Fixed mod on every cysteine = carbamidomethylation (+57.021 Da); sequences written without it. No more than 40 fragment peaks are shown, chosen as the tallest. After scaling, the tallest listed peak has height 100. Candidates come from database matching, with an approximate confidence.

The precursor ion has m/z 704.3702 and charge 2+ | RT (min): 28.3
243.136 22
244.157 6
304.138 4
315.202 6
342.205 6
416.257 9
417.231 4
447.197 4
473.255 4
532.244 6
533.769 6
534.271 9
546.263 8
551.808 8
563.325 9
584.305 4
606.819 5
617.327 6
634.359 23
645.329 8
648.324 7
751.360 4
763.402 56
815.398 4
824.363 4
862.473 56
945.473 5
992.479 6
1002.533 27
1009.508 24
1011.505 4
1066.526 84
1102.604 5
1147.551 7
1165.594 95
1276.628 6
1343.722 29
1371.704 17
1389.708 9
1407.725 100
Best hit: LEVGM[Oxidation]VEAFTAPK (confident, 99%)
Mods: oxidation on M5
Molecular formula: C63H102N14O20S
Calculated monoisotopic mass: 1406.7116 Da
Error: +10.1 ppm
Bonds covered: 9 of 12
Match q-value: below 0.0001
Neutral mass: 1406.726 Da
Order not shown by the fragments: L1-E2, A11-K13
Peak assignments: [(243.136, "b2"), (315.202, "y3"), (342.205, "b3"), (416.257, "y4"), (447.197, "int. M[Oxidation]VEA"), (533.769, "y10^2"), (546.263, "b5"), (563.325, "y5"), (617.327, "y6-NH3"), (634.359, "y6"), (645.329, "b6"), (763.402, "y7"), (862.473, "y8"), (992.479, "b9"), (1002.533, "y10-CH4SO"), (1009.508, "y9"), (1066.526, "y10"), (1165.594, "y11"), (1276.628, "y12-H2O"), (1407.725, "precursor")]

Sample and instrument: The sample material stems from Phytophthora nicotianae. Sample conditions: material: zoospore flagella membrane fraction; time: zoospore stage; medium: V8 liquid medium, then 2% water agar for 7 days, zoospores released in water; extract: membrane-enriched (Mem-PER), SDS-PAGE gel band in-gel tryptic digest. The sample was digested using trypsin. Recorded on timsTOF Pro.